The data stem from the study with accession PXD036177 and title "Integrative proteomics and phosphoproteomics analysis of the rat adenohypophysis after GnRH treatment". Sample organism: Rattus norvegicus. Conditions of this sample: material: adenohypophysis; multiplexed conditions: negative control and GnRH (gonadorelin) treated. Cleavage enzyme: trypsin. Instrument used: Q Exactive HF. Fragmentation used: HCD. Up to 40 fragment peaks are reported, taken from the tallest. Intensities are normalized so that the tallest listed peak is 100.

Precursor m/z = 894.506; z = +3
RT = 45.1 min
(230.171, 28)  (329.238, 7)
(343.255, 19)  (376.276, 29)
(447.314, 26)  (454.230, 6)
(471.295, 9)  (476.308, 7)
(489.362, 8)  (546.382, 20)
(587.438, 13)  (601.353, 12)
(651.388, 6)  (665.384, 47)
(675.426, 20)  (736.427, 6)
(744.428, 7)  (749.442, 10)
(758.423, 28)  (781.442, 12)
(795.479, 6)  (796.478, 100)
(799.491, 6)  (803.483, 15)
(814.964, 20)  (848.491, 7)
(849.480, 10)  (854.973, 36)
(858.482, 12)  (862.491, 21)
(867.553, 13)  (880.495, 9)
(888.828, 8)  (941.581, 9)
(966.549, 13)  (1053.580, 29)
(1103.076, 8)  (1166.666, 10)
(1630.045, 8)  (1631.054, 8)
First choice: (+229.16)-K(+229.16)PEQPYQWLSYQEVAK(+229.16) [confident, 99%]
Chemical formula: C117[13C]12H196N25[15N]3O33; Theoretical neutral mass: 2680.4833 Da; Explained intensity: 52%; Backbone bonds with an ion: 11 of 15; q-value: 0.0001; Taxon: Rattus norvegicus; Residues the ladder does not order: K1-Q4, P5-Y6
Identified fragments:
(230.171, 28)[cleaved tag]  (329.238, 7)[none]
(343.255, 19)[none]  (376.276, 29)[y1]
(447.314, 26)[y2]  (454.230, 6)[none]
(471.295, 9)[b4^2+]  (476.308, 7)[none]
(489.362, 8)[none]  (546.382, 20)[y3]
(587.438, 13)[none]  (601.353, 12)[b6^2+]
(651.388, 6)[none]  (665.384, 47)[b7^2+]
(675.426, 20)[y4]  (736.427, 6)[none]
(744.428, 7)[none]  (749.442, 10)[none]
(758.423, 28)[b8^2+]  (781.442, 12)[none]
(795.479, 6)[none]  (796.478, 100)[none]
(799.491, 6)[none]  (803.483, 15)[y5]
(814.964, 20)[b9^2+]  (848.491, 7)[none]
(849.480, 10)[b10-H2O^2+]  (854.973, 36)[none]
(858.482, 12)[b10^2+]  (862.491, 21)[none]
(867.553, 13)[none]  (880.495, 9)[none]
(888.828, 8)[p-NH3^3+]  (941.581, 9)[b4]
(966.549, 13)[y6]  (1053.580, 29)[y7]
(1103.076, 8)[none]  (1166.666, 10)[y8]
(1630.045, 8)[none]  (1631.054, 8)[none]